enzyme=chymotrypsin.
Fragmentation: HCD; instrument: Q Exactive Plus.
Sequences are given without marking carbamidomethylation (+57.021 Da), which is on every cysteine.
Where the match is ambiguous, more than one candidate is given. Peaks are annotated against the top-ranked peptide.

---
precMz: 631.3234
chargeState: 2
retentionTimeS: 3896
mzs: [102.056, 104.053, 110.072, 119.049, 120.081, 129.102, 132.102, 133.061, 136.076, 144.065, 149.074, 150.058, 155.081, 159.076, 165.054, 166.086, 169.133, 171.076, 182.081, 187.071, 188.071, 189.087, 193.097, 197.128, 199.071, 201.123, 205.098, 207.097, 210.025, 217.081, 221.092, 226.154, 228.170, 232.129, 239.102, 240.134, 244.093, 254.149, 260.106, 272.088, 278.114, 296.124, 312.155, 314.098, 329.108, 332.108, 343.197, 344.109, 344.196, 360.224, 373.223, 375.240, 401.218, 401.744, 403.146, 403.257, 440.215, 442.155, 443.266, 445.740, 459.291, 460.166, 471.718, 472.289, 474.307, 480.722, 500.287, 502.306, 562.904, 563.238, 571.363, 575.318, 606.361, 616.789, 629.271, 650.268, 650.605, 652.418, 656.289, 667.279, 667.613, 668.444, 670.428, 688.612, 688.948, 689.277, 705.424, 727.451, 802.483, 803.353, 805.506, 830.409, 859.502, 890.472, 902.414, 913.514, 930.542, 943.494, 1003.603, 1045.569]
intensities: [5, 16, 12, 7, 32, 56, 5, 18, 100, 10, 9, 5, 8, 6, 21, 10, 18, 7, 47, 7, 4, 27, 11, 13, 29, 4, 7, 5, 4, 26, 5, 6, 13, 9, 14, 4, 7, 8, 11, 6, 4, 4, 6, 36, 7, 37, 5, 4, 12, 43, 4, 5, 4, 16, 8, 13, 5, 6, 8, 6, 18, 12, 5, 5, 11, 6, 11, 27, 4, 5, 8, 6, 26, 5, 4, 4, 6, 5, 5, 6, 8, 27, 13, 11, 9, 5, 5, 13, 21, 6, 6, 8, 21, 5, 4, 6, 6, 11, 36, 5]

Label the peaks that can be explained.
133.061: y1 | 232.129: y2 | 360.224: y3 | 459.291: y4 | 606.361: y5 | 705.424: y6 | 802.483: y7 | 401.744: y7++ | 859.502: y8 | 930.542: y9 | 1045.569: y10 | 217.081: b2 | 332.108: b3 | 403.146: b4 | 460.166: b5 | 656.289: b7 | 803.353: b8 | 902.414: b9 | 343.197: y3-NH3 | 913.514: y9-NH3 | 199.071: b2-H2O | 314.098: b3-H2O | 442.155: b5-H2O | 189.087: a2 | 244.093: internal DAG | 254.149: internal GPV | 344.196: internal PVF | 375.240: internal FVK | 401.218: internal GPVF | 443.266: internal PVFV | 474.307: internal VFVK | 571.363: internal PVFVK | 670.428: internal PVFVKV | 120.081: immonium F

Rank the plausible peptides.
* DTDAGPVFVKVN: 0.99

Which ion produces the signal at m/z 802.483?
Peak at m/z 802.483, assigned y7: the last 7 residues (PVFVKVN), charge 1+.

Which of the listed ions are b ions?
b2, b3, b4, b5, b7, b8 and b9.

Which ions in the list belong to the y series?
y1, y2, y3, y4, y5, y6, y7, y8, y9 and y10.

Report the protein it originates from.
Fructosamine-3-kinase (FN3K, Q9H479), residues 32 to 43.